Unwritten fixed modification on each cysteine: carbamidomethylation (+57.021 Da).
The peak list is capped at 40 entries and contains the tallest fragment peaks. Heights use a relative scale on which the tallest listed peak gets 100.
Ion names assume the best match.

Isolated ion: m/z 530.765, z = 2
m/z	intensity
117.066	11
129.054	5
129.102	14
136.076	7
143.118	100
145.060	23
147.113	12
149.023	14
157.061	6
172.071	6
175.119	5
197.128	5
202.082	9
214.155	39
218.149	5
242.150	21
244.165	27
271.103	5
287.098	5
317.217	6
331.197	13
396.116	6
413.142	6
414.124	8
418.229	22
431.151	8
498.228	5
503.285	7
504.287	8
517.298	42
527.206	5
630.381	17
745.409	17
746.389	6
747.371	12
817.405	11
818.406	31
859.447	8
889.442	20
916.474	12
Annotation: 147.113 (y1 +K) | 244.165 (y2 +P) | 331.197 (y3 +S) | 418.229 (y4 +S) | 517.298 (y5 +V) | 630.381 (y6 +I) | 745.409 (y7 +D) | 859.447 (y8 +N) | 916.474 (y9 +G) | 145.060 (b2 +SG) | 202.082 (b3 +G) | 431.151 (b5 +ND) | 129.102 (y1-H2O) | 413.142 (b5-H2O) | 414.124 (b5-NH3) | 527.206 (b6-NH3) | 117.066 (a2) | 172.071 (int(GN)) | 287.098 (int(GND))
Best hit: SGGNDIVSSPK
Confidence in the match: very strong
Other possibilities: none found
Modified residues: none | Calculated mass: 1059.5197 Da | Backbone bonds with an ion: 9 of 10 | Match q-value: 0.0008 | From protein: PH domain-containing protein DDB_G0274775 (DDB_G0274775, Q86IV4) | Protein positions: 119-129 | Protein's organism: Dictyostelium discoideum | Measured neutral mass: 1059.515 Da | Stretches of unproven order: S1-G2

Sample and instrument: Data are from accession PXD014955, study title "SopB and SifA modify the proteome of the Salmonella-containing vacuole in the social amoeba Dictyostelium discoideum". The study's record names Dictyostelium discoideum and Salmonella enterica subsp. enterica serovar Typhimurium str. 14028S. Vacuole-enriched fractions run on NuPAGE 4-12% gel, each lane cut into 10 slices, reduced, alkylated, in-gel trypsin digestion, C18 desalting; nano-LC (EASY-nLC 1000, 15 cm C18, 30 min gradient) on Q Exactive Plus, DDA top-10 HCD. Experimental condition: fraction: gel slice 5. Proteolytic enzyme: trypsin. Fragmentation = HCD.